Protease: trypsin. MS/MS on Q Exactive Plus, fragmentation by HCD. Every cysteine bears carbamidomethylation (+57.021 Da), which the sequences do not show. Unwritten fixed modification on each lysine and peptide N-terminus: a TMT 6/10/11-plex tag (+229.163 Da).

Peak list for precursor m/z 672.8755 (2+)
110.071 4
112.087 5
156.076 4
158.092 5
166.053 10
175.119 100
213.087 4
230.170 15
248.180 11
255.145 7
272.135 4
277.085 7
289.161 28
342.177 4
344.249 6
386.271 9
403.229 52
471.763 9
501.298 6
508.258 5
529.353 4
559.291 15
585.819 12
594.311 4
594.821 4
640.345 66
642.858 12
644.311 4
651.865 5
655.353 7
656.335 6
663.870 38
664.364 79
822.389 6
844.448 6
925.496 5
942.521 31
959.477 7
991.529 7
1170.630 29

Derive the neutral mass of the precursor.
A neutral mass of 1343.736 Da follows from (m/z − 1.00728) × 2.

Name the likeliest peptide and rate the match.
RDVNLDLDR
ID confidence: 0.95

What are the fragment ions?
imm R-NH3 (112.087) | y1-NH3 (158.092) | y1 (175.119) | cleaved tag (230.170) | y2-H2O (272.135) | b1 (386.271) | y3 (403.229) | b6++ (471.763) | b2 (501.298) | b8++ (585.819) | precursor-H2O++ (663.870) | precursor-NH3++ (664.364) | y7 (844.448) | b6-NH3 (925.496) | b6 (942.521) | y8 (959.477) | b8 (1170.630)

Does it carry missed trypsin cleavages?
1, namely after R1.

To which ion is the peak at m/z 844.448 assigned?
The peak at m/z 844.448 is the ion y7, which here means the last 7 residues (VNLDLDR), charge 1+.

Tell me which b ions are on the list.
b1, b2, b6 and b8.

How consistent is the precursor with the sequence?
theoretical_mz=672.8753; error=+0.3 ppm.